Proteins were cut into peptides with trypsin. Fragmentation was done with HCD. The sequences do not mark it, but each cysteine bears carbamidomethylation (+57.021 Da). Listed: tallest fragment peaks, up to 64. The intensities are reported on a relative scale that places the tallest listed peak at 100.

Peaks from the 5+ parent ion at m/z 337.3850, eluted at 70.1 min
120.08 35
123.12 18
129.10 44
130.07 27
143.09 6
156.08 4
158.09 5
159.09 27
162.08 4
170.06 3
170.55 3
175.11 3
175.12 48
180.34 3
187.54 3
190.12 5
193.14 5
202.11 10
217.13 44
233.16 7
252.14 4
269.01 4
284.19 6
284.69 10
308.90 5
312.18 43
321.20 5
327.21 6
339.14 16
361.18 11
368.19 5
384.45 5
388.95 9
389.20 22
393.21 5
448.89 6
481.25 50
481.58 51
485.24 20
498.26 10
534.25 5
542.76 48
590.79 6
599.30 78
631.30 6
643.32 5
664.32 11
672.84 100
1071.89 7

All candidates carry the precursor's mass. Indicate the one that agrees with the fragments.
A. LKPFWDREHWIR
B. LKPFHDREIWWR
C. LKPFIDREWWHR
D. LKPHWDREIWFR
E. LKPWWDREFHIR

C

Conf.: 99%
Labelled peaks: {"120.08": "immonium F", "158.09": "y1-NH3+", "159.09": "immonium W", "175.12": "y1+", "312.18": "y2+", "448.89": "y9+++", "481.25": "y10+++", "481.58": "y10+++ iso1", "485.24": "y6++", "498.26": "y3+", "534.25": "y7-NH3++", "542.76": "y7++", "590.79": "y8-NH3++", "599.30": "y8++", "664.32": "y9-NH3++", "672.84": "y9++"}